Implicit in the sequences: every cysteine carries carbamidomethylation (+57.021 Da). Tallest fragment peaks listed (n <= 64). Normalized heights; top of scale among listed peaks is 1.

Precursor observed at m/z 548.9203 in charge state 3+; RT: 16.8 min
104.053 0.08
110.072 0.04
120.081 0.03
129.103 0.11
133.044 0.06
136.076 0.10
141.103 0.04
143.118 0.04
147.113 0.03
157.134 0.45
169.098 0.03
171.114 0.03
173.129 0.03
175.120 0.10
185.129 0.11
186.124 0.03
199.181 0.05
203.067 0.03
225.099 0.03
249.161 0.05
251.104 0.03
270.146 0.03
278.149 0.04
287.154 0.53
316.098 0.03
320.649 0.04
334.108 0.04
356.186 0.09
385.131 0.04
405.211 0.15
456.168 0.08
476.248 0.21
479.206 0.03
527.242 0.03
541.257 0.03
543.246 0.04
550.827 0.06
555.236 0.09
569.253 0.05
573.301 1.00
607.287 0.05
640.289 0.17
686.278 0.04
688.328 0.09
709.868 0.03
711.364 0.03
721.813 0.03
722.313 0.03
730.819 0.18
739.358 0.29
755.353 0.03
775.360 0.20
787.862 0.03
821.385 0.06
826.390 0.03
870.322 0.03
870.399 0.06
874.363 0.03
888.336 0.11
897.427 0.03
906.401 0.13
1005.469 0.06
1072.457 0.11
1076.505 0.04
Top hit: ALCSHAVMSDPATER
P(correct): 99%
Monoisotopic mass: 1643.7396 Da
Mass error: -0.3 ppm
Explained intensity: 80%
Bond coverage: 11 of 14
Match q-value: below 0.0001
Ion assignments: 175.12: y(1), 405.21: y(3), 476.25: y(4), 573.30: y(5), 287.15: y(5)++, 688.33: y(6), 775.36: y(7), 906.40: y(8), 1005.47: y(9), 1076.51: y(10), 607.29: y(11)++, 730.82: y(13)++, 185.13: b(2), 569.25: b(5), 640.29: b(6), 320.65: b(6)++, 739.36: b(7), 870.40: b(8), 1072.46: b(10), 278.15: y(5)-H2O++, 721.81: y(13)-H2O++, 157.13: a(2), 541.26: a(5), 711.36: a(7), 543.25: precursor-NH3+++, 141.10: PA-CO internal, 143.12: AV-CO internal, 169.10: PA internal, 171.11: AV internal, 203.07: SD internal, 225.10: SH internal, 270.15: PAT internal, 316.10: MSD-H2O internal, 334.11: MSD internal, 385.13: CSH internal, 456.17: CSHA internal, 104.05: imm(M), 110.07: imm(H), 133.04: imm(C(cam)), 722.31: y(13)-H2O++ iso1

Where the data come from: Protein digestion was performed with trypsin. Instrument: Orbitrap Fusion Lumos; fragmentation: HCD.